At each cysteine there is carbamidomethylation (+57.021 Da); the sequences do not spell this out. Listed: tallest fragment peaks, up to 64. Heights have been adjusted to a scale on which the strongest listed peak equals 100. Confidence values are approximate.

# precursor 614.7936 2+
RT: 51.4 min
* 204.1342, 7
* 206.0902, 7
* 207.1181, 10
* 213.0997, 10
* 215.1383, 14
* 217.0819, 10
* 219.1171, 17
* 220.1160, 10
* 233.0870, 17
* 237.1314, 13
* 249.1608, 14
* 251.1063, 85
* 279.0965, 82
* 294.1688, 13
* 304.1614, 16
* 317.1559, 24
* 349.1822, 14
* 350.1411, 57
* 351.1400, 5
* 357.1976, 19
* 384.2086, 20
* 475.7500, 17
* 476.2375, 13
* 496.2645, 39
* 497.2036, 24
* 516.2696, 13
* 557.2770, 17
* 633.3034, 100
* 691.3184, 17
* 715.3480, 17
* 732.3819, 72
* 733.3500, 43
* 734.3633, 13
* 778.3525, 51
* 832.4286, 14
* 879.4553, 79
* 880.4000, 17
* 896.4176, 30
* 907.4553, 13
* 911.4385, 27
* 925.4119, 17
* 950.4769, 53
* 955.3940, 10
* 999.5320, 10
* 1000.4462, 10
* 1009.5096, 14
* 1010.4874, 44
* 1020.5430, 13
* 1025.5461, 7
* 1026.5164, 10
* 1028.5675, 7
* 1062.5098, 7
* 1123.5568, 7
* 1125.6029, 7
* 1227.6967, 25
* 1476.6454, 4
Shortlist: {"DYAFVHFSSR": "very strong, 99%"}
Mods: none
Calculated mass: 1227.5673 Da
Precursor error: +4.4 ppm
Explained intensity: 50%
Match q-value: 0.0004
Measured neutral mass: 1227.573 Da
Order not fixed by the main ion series: H6-F7, S8-R10
Fragment assignments: {"251.1063": "a2", "279.0965": "b2", "317.1559": "y5++", "349.1822": "y3", "350.1411": "b3", "475.7500": "y8++", "497.2036": "b4", "557.2770": "y9++", "633.3034": "y5", "715.3480": "y6-NH3", "732.3819": "y6", "879.4553": "y7", "880.4000": "b7", "950.4769": "y8"}

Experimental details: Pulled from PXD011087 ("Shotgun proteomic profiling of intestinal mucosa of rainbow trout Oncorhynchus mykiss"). The material is from Oncorhynchus mykiss. Sample conditions: material: posterior intestinal mucosa; treatment: Yersinia ruckeri biotype 2 (A7959-11) bath exposure; time: 3 days post exposure; extract: FASP tryptic digest. The proteins had been digested by trypsin. Run on TripleTOF 5600.